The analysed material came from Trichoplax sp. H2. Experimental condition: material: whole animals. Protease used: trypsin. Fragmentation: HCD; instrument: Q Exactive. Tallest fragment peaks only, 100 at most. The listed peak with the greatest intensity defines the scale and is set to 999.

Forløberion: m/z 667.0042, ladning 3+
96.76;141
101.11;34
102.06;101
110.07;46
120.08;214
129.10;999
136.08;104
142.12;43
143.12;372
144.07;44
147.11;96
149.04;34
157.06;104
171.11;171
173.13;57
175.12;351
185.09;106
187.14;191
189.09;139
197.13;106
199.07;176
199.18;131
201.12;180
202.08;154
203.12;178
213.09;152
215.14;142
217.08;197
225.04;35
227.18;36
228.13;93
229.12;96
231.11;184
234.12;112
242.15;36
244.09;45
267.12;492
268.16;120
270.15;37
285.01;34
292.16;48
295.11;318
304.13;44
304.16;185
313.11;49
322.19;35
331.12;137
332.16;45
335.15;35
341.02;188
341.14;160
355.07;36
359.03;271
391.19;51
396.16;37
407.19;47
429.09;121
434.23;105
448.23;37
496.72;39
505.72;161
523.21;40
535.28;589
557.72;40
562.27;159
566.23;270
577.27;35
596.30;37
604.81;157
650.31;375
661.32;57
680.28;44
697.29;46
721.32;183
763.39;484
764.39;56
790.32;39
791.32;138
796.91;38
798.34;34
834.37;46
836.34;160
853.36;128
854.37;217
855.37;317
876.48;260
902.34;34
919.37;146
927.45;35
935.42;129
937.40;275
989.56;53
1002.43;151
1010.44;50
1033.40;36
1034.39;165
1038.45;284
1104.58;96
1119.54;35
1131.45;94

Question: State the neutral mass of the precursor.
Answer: 1997.991 Da; that is (m/z − 1.00728) times 3.

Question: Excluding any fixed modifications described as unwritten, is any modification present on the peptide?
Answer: No modifications to list.

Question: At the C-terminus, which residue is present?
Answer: Arginine, R.

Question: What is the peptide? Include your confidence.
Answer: KYDTGDSKDLLIDTGTTR
Conf.: 99%

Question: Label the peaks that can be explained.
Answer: y5 535.28, y7 763.39, y6 650.31, y1 175.12, y8 876.48, b9 2+ 505.72, b10 2+ 562.27, y4 434.23, Imm-Y 136.08, y10 1104.58, precursor-NH3 3+ 661.32, y9 989.56, b9 1010.44, b2 292.16, b3 407.19, b6 680.28, b9-H2O 2+ 496.72, y15 2+ 796.91, y17-NH3 2+ 927.45, a1 101.11
Apparently also in the isolation window: M[+15.9949]FTTDGSWSER, 2+, precursor 666.78. Ions: b2 295.11, y2 304.16, y3 391.19, b3 396.16, y4 577.27, y6 721.32, y8 937.40, y9 1038.45